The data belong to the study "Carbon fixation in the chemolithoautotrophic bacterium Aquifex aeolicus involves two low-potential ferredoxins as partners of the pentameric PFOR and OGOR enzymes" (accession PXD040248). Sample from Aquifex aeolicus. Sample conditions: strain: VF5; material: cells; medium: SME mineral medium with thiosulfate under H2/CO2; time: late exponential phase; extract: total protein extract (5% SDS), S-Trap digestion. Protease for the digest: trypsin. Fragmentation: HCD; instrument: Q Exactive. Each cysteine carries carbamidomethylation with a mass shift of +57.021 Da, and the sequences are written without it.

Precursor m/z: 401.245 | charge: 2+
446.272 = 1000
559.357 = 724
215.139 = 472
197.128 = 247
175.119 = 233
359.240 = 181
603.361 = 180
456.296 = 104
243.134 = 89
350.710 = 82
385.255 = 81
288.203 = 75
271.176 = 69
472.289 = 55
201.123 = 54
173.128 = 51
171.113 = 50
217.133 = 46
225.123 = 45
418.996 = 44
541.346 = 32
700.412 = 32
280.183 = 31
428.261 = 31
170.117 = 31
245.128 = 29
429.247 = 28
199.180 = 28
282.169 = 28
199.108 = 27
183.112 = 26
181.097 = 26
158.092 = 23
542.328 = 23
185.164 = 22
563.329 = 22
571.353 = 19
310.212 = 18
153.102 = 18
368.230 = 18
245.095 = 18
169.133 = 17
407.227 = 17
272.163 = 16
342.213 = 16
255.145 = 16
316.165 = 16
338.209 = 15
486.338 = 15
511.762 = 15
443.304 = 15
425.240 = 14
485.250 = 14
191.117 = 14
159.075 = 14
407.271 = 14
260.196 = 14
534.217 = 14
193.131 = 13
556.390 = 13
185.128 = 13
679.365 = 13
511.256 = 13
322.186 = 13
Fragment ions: 175.119 -> y1 +R, 288.203 -> y2 +I, 359.240 -> y3 +A, 446.272 -> y4 +S, 559.357 -> y5 +I, 280.183 -> y5²⁺, 243.134 -> b2 +EI, 158.092 -> y1-NH3, 271.176 -> y2-NH3, 342.213 -> y3-NH3, 428.261 -> y4-H2O, 429.247 -> y4-NH3, 541.346 -> y5-H2O, 542.328 -> y5-NH3, 225.123 -> b2-H2O, 338.209 -> b3-H2O, 425.240 -> b4-H2O, 215.139 -> a2, 159.075 -> int. SA, 173.128 -> int. IS-CO, 183.112 -> int. IS-H2O, 185.128 -> int. AI, 201.123 -> int. IS, 272.163 -> int. ISA
Plausible peptides:
1. EIISAIR - 99%
Elemental formula: C35H64N10O11
Theoretical neutral mass: 800.4756 Da
Matched intensity: 69%
Backbone bonds with an ion: 5 of 6
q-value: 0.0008
Taxon: Aquifex aeolicus
Measured neutral mass: 800.475 Da
Order taken from the database: E1-I2